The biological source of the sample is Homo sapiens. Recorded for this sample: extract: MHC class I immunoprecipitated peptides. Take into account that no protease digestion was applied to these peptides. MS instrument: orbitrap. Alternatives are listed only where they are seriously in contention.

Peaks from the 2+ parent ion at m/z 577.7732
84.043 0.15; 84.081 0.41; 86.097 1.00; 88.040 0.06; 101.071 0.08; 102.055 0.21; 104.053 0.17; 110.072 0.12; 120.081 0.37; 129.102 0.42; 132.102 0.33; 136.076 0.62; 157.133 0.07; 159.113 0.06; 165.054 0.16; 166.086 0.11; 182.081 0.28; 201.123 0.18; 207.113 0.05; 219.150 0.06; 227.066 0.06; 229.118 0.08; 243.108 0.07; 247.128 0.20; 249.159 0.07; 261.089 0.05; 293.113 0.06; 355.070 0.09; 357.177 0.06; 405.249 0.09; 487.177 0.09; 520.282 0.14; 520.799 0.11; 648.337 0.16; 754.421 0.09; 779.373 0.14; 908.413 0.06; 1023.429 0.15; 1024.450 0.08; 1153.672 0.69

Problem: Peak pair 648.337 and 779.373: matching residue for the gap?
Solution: They sit 131.036 apart, and that matches methionine (M) (residue mass 131.040).

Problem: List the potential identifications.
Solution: {"KYLDQMEDL": 0.99}

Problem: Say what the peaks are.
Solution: y1 +L 132.102; y2 +D 247.128; b3 +KYL 405.249; b4 +D 520.282; b5 +Q 648.337; b6 +M 779.373; b7 +E 908.413; b8 +D 1023.429; y2-H2O 229.118; int(ME) 261.089; int(LDQ) 357.177; imm. E-H2O 84.043; imm. K-NH3 84.081; imm. L/I 86.097; imm. D 88.040; imm. Q 101.071; imm. E 102.055; imm. M 104.053; imm. Y 136.076

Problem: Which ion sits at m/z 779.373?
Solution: The ion b6 gives the peak at m/z 779.373; it corresponds to the first 6 residues (KYLDQM), charge 1+.